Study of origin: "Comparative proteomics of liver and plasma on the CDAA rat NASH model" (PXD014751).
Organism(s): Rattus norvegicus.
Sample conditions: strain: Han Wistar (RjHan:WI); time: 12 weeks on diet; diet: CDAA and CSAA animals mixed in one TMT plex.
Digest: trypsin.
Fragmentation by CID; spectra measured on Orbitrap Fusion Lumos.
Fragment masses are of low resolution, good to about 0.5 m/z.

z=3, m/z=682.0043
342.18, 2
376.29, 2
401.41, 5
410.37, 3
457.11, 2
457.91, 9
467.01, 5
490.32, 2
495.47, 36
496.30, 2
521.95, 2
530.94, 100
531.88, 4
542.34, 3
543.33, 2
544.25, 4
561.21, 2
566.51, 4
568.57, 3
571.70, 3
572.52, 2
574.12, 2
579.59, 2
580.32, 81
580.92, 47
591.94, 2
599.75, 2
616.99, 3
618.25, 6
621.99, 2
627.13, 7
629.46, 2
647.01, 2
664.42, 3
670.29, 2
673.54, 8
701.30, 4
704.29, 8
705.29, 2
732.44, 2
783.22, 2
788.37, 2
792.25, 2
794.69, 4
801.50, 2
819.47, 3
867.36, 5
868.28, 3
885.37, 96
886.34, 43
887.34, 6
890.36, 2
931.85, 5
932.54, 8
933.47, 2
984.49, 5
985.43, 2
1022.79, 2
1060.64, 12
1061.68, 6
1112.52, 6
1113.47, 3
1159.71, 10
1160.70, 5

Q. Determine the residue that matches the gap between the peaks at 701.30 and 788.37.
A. Observed difference: 87.07. Matching residue: serine (S). Residue mass: 87.03.

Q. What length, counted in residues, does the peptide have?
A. The peptide has 16 residues.

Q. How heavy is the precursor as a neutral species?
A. From (m/z − 1.00728) × 3 we get 2042.991 Da.

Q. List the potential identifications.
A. [TMT6plex]-FLQNSLGAVPSPFDC[Carbamidomethyl]Y
How sure: 99%
Alternatives: none in contention

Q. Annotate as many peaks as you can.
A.
- 342.18: y2
- 457.91: b6-H2O 2+
- 490.32: b2
- 495.47: b7 2+
- 530.94: b8 2+
- 580.32: b9 2+
- 701.30: y5
- 732.44: b4
- 788.37: y6
- 801.50: b5-H2O
- 819.47: b5
- 867.36: y7-H2O
- 868.28: y7-H2O 13C
- 885.37: y7
- 886.34: y7 13C
- 932.54: b6
- 933.47: b6 13C
- 984.49: y8
- 985.43: y8 13C
- 1060.64: b8
- 1061.68: b8 13C
- 1112.52: y10
- 1113.47: y10 13C
- 1159.71: b9
- 1160.70: b9 13C

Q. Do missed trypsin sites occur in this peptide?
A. No site was missed.